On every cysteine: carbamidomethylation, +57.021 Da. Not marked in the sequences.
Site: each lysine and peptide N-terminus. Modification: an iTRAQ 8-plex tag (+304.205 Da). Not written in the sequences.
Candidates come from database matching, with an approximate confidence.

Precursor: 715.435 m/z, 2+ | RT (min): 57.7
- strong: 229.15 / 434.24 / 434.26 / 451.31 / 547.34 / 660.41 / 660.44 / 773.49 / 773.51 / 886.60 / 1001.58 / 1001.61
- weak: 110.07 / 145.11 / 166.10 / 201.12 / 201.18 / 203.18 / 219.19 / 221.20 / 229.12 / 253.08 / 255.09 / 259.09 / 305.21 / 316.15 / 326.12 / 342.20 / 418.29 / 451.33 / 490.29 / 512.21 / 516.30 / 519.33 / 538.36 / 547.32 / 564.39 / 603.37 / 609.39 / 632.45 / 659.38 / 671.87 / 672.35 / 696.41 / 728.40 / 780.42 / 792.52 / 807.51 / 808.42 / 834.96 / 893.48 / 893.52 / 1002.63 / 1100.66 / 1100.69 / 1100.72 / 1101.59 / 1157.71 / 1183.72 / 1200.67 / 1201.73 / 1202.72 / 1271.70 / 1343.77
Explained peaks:
ion	m/z
y(2)	229.15
whole tag	305.21
internal-DVT	316.15
b(1)	434.26
b(2)	547.34
b(4)	773.51
b(5)	886.60
b(6)	1001.61
b(7)	1100.69
b(8)-H2O	1183.72
b(8)	1201.73
Top hit: ELLLLDVTPL (99%)
Mods: only the fixed ones; Elemental formula: C60[13C]7H116N13[15N]O19; Calculated mass: 1428.8746 Da; Cleavages seen: 7 of 9; Precursor neutral mass: 1428.855 Da; Specificity: one end was not made by the enzyme

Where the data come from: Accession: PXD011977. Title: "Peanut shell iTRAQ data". This one is from Arachis hypogaea. Conditions of this sample: run type: fraction series; material: shell; extract: high-pH reversed-phase peptide fraction; itraq channels: mixed treatment conditions. The peptides come from proteins digested with trypsin. Instrument for these spectra: TripleTOF 5600.